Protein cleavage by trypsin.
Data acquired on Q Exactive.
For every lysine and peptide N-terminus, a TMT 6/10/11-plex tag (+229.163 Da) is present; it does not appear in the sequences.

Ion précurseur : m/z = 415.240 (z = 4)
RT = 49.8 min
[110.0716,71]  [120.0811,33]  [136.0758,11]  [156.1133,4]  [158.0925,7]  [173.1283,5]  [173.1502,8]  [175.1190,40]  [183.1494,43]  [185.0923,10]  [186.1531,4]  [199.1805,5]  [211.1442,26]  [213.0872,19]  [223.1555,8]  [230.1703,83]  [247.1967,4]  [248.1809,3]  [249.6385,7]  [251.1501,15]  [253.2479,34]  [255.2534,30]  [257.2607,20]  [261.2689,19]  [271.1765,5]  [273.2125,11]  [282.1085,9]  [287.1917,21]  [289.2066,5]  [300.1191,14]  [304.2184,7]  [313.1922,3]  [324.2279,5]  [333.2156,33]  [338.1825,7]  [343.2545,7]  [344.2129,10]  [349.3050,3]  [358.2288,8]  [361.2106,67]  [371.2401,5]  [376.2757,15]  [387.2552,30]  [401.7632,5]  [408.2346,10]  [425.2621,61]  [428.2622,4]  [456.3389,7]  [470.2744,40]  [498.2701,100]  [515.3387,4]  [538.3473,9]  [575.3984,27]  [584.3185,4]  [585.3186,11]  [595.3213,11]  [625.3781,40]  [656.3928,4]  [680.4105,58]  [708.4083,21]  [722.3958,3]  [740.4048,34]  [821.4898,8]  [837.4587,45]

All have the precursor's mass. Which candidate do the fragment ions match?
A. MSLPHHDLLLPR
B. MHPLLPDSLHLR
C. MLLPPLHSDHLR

B, i.e. MHPLLPDSLHLR. Count the b and y ions that match: 2 for A, 13 for B and 3 for C.

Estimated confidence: very high, 99%
Ion assignments: 110.0716: imm H, 158.0925: y1-NH3, 175.1190: y1, 183.1494: int PL-CO, 185.0923: int PD-CO, 211.1442: int PL, 213.0872: int PD, 223.1555: int LH-CO, 230.1703: intact tag, 249.6385: b2^2+, 251.1501: int LH, 271.1765: y2-NH3, 282.1085: int PDS-H2O, 300.1191: int PDS, 313.1922: y5^2+, 324.2279: int PLL, 333.2156: a1, 338.1825: int SLH, 361.2106: b1, 408.2346: y3-NH3, 425.2621: y3, 470.2744: a2, 498.2701: b2, 538.3473: y4, 595.3213: b3, 625.3781: y5, 680.4105: a4, 708.4083: b4, 722.3958: y6-H2O, 740.4048: y6, 821.4898: b5, 837.4587: y7